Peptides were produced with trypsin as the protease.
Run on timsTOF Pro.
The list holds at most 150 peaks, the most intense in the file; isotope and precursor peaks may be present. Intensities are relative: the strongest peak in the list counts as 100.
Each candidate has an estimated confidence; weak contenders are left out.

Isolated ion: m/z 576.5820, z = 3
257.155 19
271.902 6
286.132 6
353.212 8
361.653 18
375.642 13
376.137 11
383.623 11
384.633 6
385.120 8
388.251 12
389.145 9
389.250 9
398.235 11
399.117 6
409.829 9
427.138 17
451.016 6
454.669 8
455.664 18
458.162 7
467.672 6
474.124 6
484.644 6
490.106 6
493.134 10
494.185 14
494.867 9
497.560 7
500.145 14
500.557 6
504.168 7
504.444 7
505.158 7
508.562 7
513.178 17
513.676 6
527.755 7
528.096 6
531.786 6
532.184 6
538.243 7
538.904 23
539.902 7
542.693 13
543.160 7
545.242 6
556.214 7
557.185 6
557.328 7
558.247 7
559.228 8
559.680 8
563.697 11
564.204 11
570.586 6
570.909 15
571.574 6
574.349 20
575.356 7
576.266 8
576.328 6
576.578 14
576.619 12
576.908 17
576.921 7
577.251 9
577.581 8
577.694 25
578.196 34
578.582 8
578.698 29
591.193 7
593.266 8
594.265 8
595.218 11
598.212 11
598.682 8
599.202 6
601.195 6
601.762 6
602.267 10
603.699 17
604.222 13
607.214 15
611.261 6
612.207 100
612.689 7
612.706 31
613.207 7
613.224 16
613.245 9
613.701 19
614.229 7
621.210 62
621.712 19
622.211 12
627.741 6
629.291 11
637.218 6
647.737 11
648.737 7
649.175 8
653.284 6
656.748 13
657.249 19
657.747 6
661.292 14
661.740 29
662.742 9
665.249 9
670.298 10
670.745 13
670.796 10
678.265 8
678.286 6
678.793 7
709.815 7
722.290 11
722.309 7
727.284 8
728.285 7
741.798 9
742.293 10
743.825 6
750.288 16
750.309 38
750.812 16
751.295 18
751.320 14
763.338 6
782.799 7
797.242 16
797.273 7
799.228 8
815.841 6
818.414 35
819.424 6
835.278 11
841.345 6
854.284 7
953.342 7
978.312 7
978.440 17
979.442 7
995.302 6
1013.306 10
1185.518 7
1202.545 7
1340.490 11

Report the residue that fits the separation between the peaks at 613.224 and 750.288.
The gap is 137.064, which matches histidine (H), residue mass 137.059.

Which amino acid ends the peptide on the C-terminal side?
K = lysine.

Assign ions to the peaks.
388.251 y3 +IQK, 574.349 y5 +SV, 818.414 y7 +DE, 978.440 y8 +C(+57.02), 558.247 y9++ +H, 1202.545 y10 +S, 601.762 y10++, 670.298 y11++ +H, 750.309 y12++ +C(+57.02), 389.145 b3 +DLC(+57.02), 613.224 b5 +HS, 750.288 b6 +H, 375.642 b6++, 455.664 b7++ +C(+57.02), 513.178 b8++ +D, 621.210 b10++ +ES, 1340.490 b11 +V, 670.745 b11++, 727.284 b12++ +I, 257.155 y2-H2O, 557.328 y5-NH3, 1185.518 y10-NH3, 593.266 y10-NH3++, 661.292 y11-H2O++, 741.798 y12-NH3++, 595.218 b5-H2O, 504.168 b8-H2O++, 612.207 b10-H2O++, 661.740 b11-H2O++, 782.799 b13-NH3++, 722.290 a6, 570.586 precursor-H2O+++, 570.909 precursor-NH3+++, 576.578 precursor+++, 513.676 b8++ isotope, 575.356 y5 isotope, 576.908 precursor+++ isotope, 612.706 b10-H2O++ isotope, 613.207 b10-H2O++ 2nd isotope, 614.229 b5 isotope, 621.712 b10++ isotope, 622.211 b10++ 2nd isotope, 670.796 y11++ isotope, 742.293 y12-NH3++ isotope, 750.812 y12++ isotope, 751.320 y12++ 2nd isotope, 819.424 y7 isotope, 979.442 y8 isotope

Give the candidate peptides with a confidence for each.
1. DLC(+57.02)HSHC(+57.02)DESVIQK [99%]

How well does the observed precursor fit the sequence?
The mass error is -9.3 ppm, as the calculated m/z is 576.5874.

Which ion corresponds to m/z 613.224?
The ion at m/z 613.224 is b5, corresponding to the first 5 residues (DLCHS), charge 1+.